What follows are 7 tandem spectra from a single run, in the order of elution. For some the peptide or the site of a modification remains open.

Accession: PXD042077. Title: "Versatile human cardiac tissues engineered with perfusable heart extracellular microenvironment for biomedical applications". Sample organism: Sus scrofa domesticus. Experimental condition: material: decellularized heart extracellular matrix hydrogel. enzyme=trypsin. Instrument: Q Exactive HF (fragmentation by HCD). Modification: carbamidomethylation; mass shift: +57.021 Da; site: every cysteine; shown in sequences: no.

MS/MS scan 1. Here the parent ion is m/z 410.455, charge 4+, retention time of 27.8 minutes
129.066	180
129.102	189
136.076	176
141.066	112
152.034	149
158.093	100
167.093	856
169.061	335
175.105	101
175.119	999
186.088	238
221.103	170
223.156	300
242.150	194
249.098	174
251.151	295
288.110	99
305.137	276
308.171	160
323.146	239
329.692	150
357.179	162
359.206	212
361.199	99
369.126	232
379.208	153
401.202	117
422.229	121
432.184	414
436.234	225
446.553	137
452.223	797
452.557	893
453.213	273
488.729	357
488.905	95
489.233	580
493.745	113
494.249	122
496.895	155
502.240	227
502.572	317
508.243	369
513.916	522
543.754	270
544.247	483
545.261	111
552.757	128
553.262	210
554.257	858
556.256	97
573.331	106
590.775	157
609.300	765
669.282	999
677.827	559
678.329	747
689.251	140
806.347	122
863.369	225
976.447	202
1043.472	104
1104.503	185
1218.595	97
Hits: no peptide assigned
Precursor neutral mass: 1637.791 Da

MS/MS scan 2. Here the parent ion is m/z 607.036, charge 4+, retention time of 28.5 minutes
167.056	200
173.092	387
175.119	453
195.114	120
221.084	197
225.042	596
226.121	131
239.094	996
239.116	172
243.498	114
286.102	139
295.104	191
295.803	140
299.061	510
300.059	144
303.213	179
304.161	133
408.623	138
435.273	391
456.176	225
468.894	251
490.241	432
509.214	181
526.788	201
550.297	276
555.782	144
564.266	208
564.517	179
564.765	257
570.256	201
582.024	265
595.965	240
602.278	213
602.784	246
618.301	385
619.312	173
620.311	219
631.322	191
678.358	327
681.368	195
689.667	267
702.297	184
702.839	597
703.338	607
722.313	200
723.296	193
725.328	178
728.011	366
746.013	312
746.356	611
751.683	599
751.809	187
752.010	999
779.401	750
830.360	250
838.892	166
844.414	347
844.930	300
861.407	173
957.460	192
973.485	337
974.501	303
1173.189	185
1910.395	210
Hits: no confident match
Precursor neutral mass: 2424.115 Da

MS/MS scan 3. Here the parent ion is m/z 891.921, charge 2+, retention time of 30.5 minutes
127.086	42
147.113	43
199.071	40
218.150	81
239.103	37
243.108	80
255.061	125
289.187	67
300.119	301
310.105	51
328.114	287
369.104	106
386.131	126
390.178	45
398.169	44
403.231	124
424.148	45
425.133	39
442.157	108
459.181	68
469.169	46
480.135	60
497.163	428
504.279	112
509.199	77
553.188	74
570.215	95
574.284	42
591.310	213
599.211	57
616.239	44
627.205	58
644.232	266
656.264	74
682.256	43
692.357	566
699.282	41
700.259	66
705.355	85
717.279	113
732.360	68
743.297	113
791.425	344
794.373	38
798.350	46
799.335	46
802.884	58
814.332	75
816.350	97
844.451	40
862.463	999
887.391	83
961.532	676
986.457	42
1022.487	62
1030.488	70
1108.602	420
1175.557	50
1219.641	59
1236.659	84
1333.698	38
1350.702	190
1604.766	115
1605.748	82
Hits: no peptide assigned
Precursor neutral mass: 1781.827 Da

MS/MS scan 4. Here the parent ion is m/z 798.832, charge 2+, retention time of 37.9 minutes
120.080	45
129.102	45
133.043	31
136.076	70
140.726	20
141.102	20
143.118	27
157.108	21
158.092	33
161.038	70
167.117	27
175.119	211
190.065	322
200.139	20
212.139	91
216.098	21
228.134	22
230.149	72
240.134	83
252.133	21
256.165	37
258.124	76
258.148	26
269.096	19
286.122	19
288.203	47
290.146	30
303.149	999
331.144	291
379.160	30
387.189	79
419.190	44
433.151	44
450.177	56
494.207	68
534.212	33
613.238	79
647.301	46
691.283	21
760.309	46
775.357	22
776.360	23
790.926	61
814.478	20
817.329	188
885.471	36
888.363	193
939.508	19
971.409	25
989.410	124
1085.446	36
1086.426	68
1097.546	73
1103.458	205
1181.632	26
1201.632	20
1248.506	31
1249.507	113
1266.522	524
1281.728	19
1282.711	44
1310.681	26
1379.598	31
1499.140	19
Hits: no confident match
Precursor neutral mass: 1595.649 Da
Several fragments fit a peptide of similar m/z: VGVVQYSHEGTFEAIQLDDER (3+, m/z 798.05): y1 = 175.119; b3 = 256.165; y3 = 419.190; y4 = 534.212; y5 = 647.301; y6 = 775.357

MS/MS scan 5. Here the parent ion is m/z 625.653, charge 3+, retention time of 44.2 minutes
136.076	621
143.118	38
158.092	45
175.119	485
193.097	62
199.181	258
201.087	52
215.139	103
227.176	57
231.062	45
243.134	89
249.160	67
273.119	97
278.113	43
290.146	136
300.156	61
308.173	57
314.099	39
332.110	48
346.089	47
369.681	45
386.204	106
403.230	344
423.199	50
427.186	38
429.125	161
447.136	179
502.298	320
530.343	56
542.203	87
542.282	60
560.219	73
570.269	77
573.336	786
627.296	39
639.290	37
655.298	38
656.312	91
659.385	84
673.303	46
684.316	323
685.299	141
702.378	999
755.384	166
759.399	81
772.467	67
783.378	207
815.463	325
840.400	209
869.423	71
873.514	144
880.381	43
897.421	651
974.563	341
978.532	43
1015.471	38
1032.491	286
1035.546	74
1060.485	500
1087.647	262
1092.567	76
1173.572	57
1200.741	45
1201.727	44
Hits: none found
Precursor neutral mass: 1873.937 Da
Several fragments fit a peptide of similar m/z: ILDDDTIITTLENLKR (3+, m/z 625.02): y1 = 175.119; b2 = 227.176; y4 = 530.343; y5 = 659.385; b6 = 673.303; y6 = 772.467; y7 = 873.514; y8 = 974.563; y9 = 1087.647

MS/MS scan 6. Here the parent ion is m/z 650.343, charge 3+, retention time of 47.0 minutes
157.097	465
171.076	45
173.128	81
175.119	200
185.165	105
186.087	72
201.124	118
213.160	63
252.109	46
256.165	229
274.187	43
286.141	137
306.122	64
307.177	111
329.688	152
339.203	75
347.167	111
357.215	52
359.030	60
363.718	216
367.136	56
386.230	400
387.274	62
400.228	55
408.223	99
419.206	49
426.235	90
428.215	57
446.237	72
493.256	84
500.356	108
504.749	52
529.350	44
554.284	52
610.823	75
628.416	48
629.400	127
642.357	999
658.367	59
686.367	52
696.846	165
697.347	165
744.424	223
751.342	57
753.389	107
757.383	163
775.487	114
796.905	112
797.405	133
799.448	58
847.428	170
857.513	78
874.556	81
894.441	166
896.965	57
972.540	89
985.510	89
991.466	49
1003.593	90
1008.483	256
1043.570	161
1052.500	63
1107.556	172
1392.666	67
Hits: not identified
Precursor neutral mass: 1948.007 Da

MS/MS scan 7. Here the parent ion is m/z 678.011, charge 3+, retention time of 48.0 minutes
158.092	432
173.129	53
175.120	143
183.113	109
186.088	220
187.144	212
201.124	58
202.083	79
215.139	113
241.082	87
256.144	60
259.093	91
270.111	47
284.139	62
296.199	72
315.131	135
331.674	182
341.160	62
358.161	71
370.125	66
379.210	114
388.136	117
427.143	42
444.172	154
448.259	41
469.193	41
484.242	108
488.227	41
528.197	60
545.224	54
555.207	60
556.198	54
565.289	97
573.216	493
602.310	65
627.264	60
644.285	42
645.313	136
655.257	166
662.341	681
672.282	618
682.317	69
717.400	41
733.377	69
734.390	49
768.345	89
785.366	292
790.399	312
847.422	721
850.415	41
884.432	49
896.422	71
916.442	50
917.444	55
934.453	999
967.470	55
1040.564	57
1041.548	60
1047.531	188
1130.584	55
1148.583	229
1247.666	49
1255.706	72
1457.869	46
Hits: unassigned
Precursor neutral mass: 2031.011 Da